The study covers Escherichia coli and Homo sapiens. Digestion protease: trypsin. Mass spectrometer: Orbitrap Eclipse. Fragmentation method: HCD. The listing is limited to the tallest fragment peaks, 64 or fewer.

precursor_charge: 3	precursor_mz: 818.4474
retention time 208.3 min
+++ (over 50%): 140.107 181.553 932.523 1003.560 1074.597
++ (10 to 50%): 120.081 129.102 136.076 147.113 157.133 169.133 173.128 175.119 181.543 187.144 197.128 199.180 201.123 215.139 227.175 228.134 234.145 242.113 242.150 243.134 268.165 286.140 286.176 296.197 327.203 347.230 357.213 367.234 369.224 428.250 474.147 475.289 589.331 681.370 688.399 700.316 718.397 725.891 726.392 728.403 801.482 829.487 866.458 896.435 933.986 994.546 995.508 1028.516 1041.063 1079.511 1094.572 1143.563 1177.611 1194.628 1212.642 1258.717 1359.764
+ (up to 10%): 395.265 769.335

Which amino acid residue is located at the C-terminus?
Lysine (K).

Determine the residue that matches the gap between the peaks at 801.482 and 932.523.
The residue mass of methionine (M) is 131.040, which matches the gap of 131.041.

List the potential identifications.
LLNDEDPVVVTK(prop)AAMIVNQLSK
Confidence: 90%

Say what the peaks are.
1003.560 y9+, 1074.597 y10+, 932.523 y8+, 688.399 y6+, 801.482 y7+, 589.331 y5+, 199.180 a2+, 700.316 b6+, 896.435 b8+, 995.508 b9+, 1094.572 b10+, 357.213 int. TK(prop)A, 227.175 b2+, 129.102 y1-H2O+, 147.113 y1+, 1258.717 y11+, 1359.764 y12+, 1177.611 b11-H2O+, 327.203 int. K(prop)AA, 234.145 y2+, 681.370 b12-H2O++, 197.128 int. PV, 201.123 int. VT, 169.133 int. PV-CO, 428.250 int. TK(prop)AA, 726.392 b13++ M+1, 286.176 int. TK(prop), 296.197 int. PVV, 725.891 b13++, 173.128 int. VT-CO, 347.230 y3+, 242.150 int. QL, 228.134 int. LN, 474.147 int. NDED, 475.289 y4+, 268.165 int. TK(prop)-H2O, 395.265 int. PVVV

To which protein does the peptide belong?
Junction plakoglobin (JUP, P14923, Homo sapiens), residues 150 to 171.

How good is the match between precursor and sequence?
Theory gives m/z 818.4488; the error is then -1.8 ppm.

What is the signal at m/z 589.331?
At m/z 589.331 the ion is y5+, which denotes the last 5 residues (NQLSK), charge 1+.

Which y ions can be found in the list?
y1, y2, y3, y4, y5, y6, y7, y8, y9, y10, y11 and y12.